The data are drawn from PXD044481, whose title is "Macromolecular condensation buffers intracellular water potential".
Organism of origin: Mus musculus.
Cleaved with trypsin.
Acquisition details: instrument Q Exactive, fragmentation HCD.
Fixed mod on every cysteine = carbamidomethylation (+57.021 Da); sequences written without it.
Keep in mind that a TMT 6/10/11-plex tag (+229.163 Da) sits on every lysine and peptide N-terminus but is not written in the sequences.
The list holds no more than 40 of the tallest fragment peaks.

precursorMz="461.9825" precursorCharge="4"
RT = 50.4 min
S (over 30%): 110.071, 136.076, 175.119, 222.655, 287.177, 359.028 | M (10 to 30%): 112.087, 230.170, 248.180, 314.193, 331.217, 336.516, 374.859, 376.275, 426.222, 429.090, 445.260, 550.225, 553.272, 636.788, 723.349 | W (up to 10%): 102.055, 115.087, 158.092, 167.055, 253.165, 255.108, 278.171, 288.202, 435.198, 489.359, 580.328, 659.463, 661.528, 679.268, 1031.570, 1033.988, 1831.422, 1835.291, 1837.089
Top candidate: TNYN(deam)DRYDEIRR
Match probability: 95%
Theoretical neutral mass: 1843.9016 Da
Share of listed intensity explained: 65%
Bonds covered: 8 of 11
Precursor neutral mass: 1843.901 Da
Matched peaks: 175.119 (y1 +R), 222.655 (y3^2 +IR), 287.177 (y4^2 +E), 426.222 (y6^2 +YD), 336.516 (y7^3 +R), 374.859 (y8^3 +D), 331.217 (b1 +T), 445.260 (b2 +N), 723.349 (b4 +YN(deam)), 636.788 (b8^2), 158.092 (y1-17), 314.193 (y2-17), 278.171 (y4-18^2), 553.272 (y8-17^2), 580.328 (a3), 435.198 (int DRY), 550.225 (int YN(deam)DR), 102.055 (immonium E), 112.087 (immonium R-17), 136.076 (immonium Y), 230.170 (tag ion)